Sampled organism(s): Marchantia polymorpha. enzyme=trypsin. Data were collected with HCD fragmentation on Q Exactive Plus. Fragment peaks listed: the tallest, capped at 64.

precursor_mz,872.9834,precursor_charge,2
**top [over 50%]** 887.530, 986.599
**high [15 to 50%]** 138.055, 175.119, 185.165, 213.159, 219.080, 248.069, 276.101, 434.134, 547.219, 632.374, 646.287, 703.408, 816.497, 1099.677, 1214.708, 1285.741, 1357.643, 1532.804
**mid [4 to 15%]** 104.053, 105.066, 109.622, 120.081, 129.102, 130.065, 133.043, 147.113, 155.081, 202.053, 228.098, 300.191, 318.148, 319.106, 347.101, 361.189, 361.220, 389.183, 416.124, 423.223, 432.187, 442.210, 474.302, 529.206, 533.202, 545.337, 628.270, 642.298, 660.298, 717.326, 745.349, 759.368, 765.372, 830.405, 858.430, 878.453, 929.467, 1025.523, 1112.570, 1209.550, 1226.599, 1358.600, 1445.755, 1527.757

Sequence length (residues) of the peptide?
Residue count: 17.

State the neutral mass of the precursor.
By the relation M = (m/z − 1.00728) × 2, M is 1743.952 Da.

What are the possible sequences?
IVSC[+57.0215]ADIVALASAISVR - very high, 99%

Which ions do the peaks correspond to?
immonium C(cam) 133.043; y1 175.119; a2 185.165; b2 213.159; SC[+57.0215] internal 248.069; b3 300.191; SC[+57.0215]A internal 319.106; C[+57.0215]AD internal 347.101; y3 361.220; SC[+57.0215]AD internal 434.134; b4-H2O 442.210; y4 474.302; y5 545.337; b6-H2O 628.270; y6 632.374; b6 646.287; y7 703.408; b7 759.368; y8 816.497; b8 858.430; y9 887.530; b9 929.467; y10 986.599; y11 1099.677; y12 1214.708; y13 1285.741; y15 1532.804

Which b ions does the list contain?
b2, b3, b6, b7, b8 and b9.

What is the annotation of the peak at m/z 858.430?
Ion: b8. m/z: 858.430. Corresponds to the first 8 residues (IVSCADIV), charge 1+.

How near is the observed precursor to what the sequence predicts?
Calc. m/z 872.9849, error -1.8 ppm.

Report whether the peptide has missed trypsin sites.
Missed cleavages: none.